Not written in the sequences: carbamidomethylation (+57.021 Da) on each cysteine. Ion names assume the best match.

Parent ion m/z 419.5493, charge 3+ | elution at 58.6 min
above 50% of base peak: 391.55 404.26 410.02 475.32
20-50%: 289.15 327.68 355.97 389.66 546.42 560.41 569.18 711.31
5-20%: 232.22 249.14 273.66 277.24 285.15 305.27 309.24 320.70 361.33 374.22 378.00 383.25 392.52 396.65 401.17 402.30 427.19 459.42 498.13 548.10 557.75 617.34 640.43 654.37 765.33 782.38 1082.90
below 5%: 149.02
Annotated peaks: 232.22 is y2; 273.66 is y6²⁺; 289.15 is y3; 309.24 is y7²⁺; 320.70 is b9²⁺; 355.97 is b10²⁺ or b5; 391.55 is b11²⁺; 404.26 is y4; 427.19 is b6 or b12²⁺; 475.32 is y5; 498.13 is b7; 546.42 is y6; 557.75 is y14²⁺; 569.18 is b8; 617.34 is y7; 640.43 is b9; 711.31 is b10; 782.38 is b11
Hits:
1. AAAAAAAAAAAADGGR (confident)
PTMs: none
Elemental formula: C50H85N19O19
Monoisotopic mass: 1255.6269 Da
Precursor mass error: -0.7 ppm
Share of listed intensity explained: 64%
Cleavages seen: 9 of 15
Organism: Trichonephila clavipes
Order not fixed by the main ion series: G15-R16

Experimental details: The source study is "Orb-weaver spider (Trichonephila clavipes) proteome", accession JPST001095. The sample under study is from Trichonephila clavipes. Conditions of this sample: material: dragline silk. Enzyme used for proteolysis: trypsin. The instrument used was LTQ Orbitrap. Low-resolution MS/MS; allow 0.5 m/z on fragment masses.